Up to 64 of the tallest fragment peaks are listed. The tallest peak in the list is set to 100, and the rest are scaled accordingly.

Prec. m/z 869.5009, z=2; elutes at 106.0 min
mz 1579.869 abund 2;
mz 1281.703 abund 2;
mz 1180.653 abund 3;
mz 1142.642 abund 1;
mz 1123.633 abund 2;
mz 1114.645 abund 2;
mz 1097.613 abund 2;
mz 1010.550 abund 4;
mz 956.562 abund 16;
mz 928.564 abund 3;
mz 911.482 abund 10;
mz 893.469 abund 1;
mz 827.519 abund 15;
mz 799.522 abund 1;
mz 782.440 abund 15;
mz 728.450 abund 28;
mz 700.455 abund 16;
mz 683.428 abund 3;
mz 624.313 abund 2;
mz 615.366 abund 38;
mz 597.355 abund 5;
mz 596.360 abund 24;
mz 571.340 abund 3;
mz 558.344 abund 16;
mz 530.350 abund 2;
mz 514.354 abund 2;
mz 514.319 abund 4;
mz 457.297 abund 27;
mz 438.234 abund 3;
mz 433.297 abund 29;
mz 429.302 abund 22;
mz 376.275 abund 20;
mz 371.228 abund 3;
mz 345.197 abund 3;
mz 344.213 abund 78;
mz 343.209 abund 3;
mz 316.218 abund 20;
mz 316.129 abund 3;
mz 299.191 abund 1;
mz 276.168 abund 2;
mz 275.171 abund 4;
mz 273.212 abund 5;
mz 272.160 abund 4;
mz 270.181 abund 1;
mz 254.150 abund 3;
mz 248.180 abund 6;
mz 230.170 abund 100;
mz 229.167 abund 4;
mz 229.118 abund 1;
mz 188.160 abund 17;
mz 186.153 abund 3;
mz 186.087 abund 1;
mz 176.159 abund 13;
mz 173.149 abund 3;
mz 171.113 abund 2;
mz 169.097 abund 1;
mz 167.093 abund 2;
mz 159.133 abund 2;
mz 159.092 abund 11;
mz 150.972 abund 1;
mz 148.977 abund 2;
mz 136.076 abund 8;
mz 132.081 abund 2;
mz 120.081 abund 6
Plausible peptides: {"[TMT6plex]-NITGLVEWYGK[TMT6plex]": "99%"}
Modifications: a TMT 6/10/11-plex tag on the N-terminus and a TMT 6/10/11-plex tag on K11; Monoisotopic mass: 1736.9867 Da; Share of listed intensity explained: 84%; Order not fixed by the main ion series: none
Peak annotations:
mz 1579.869 abund 2 n/a;
mz 1281.703 abund 2 y9+;
mz 1180.653 abund 3 y8+;
mz 1142.642 abund 1 b8+;
mz 1123.633 abund 2 y7+;
mz 1114.645 abund 2 a8+;
mz 1097.613 abund 2 n/a;
mz 1010.550 abund 4 y6+;
mz 956.562 abund 16 b7+;
mz 928.564 abund 3 a7+;
mz 911.482 abund 10 y5+;
mz 893.469 abund 1 y5-H2O+;
mz 827.519 abund 15 b6+;
mz 799.522 abund 1 a6+;
mz 782.440 abund 15 y4+;
mz 728.450 abund 28 b5+;
mz 700.455 abund 16 a5+;
mz 683.428 abund 3 n/a;
mz 624.313 abund 2 n/a;
mz 615.366 abund 38 b4+;
mz 597.355 abund 5 b4-H2O+;
mz 596.360 abund 24 y3+;
mz 571.340 abund 3 n/a;
mz 558.344 abund 16 b3+;
mz 530.350 abund 2 a3+;
mz 514.354 abund 2 n/a;
mz 514.319 abund 4 n/a;
mz 457.297 abund 27 b2+;
mz 438.234 abund 3 n/a;
mz 433.297 abund 29 y2+;
mz 429.302 abund 22 a2+;
mz 376.275 abund 20 y1+;
mz 371.228 abund 3 internal TGLV;
mz 345.197 abund 3 n/a;
mz 344.213 abund 78 b1+;
mz 343.209 abund 3 n/a;
mz 316.218 abund 20 a1+;
mz 316.129 abund 3 internal EW;
mz 299.191 abund 1 n/a;
mz 276.168 abund 2 n/a;
mz 275.171 abund 4 n/a;
mz 273.212 abund 5 n/a;
mz 272.160 abund 4 internal ITG;
mz 270.181 abund 1 internal GLV;
mz 254.150 abund 3 internal ITG-H2O;
mz 248.180 abund 6 n/a;
mz 230.170 abund 100 tag ion;
mz 229.167 abund 4 n/a;
mz 229.118 abund 1 internal VE;
mz 188.160 abund 17 n/a;
mz 186.153 abund 3 n/a;
mz 186.087 abund 1 n/a;
mz 176.159 abund 13 n/a;
mz 173.149 abund 3 n/a;
mz 171.113 abund 2 internal GL;
mz 169.097 abund 1 n/a;
mz 167.093 abund 2 n/a;
mz 159.133 abund 2 n/a;
mz 159.092 abund 11 Imm-W;
mz 150.972 abund 1 n/a;
mz 148.977 abund 2 n/a;
mz 136.076 abund 8 Imm-Y;
mz 132.081 abund 2 n/a;
mz 120.081 abund 6 n/a

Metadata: Peptides were produced with trypsin as the protease. Which instrument and fragmentation? Q Exactive and HCD.